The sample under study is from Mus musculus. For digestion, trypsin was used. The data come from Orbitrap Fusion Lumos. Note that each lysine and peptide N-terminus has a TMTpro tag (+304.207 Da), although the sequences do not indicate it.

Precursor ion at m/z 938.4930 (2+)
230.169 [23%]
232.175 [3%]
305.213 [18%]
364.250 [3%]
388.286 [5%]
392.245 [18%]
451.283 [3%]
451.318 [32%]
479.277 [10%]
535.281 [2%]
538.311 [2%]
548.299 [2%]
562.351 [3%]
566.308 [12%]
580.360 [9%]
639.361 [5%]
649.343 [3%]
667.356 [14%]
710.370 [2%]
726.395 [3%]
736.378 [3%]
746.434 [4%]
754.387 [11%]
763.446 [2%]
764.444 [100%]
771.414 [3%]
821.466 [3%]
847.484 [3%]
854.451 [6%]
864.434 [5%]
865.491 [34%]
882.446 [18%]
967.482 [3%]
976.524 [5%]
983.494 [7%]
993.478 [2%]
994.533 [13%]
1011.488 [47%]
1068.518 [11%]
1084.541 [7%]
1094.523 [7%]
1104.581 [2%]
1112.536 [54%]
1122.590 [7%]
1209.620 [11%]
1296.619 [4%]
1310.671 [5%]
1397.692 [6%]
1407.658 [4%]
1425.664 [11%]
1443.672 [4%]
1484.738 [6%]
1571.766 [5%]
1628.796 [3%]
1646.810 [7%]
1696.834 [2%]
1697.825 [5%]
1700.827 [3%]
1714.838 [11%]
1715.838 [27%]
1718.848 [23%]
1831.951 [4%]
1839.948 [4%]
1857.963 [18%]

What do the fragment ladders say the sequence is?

Precursor (2+) at m/z 938.4930: neutral mass 1874.971 Da.

Start at 19.018 (water plus a proton) and follow the y series from the C-terminus:
y1 451.318: +432.300 = K(+304.21)
y2 580.360: +129.042 = E
y4 764.444: +184.084 = a gap consistent with P + S
y5 865.491: +101.047 = T
y6 994.533: +129.042 = E
y7 1122.590: +128.057 = Q
y8 1209.620: +87.030 = S
y9 1310.671: +101.051 = T
y10 1397.692: +87.021 = S
y11 1484.738: +87.046 = S
Step from the last y ion to MH+: 391.24 = S with the terminal +304.21

b ions, from the N-terminus, starting at a proton (1.007):
b1 392.245: +391.238 = S with the terminal +304.21
b2 479.277: +87.032 = S
b3 566.308: +87.031 = S
b4 667.356: +101.048 = T
b5 754.387: +87.031 = S
b6 882.446: +128.059 = Q
b7 1011.488: +129.042 = E
b8 1112.536: +101.048 = T
b10 1296.619: +184.083 = a gap consistent with P + S
b11 1425.664: +129.045 = E
From the last b ion to the whole peptide (MH+ - H2O): 432.30 = K(+304.21)

The steps fix SSSTSQET<gap 184.083>EK, where a mass stands for residues that they leave open.

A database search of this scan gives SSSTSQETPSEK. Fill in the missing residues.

184.083: PS, 184.085 by calculation
Calculated mass 1874.972 Da; observed 1874.971 Da.

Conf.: high
Peak labels:
305.213  intact tag
364.250  a1
392.245  b1
451.283  a2
451.318  y1
479.277  b2
538.311  a3
548.299  b3-H2O
562.351  y2-H2O
566.308  b3
580.360  y2
639.361  a4
649.343  b4-H2O
667.356  b4
726.395  a5
736.378  b5-H2O
746.434  y4-H2O
754.387  b5
764.444  y4
847.484  y5-H2O
854.451  a6
864.434  b6-H2O
865.491  y5
882.446  b6
976.524  y6-H2O
983.494  a7
993.478  b7-H2O
994.533  y6
1011.488  b7
1084.541  a8
1094.523  b8-H2O
1104.581  y7-H2O
1112.536  b8
1122.590  y7
1209.620  y8
1296.619  b10
1310.671  y9
1397.692  y10
1407.658  b11-H2O
1425.664  b11
1484.738  y11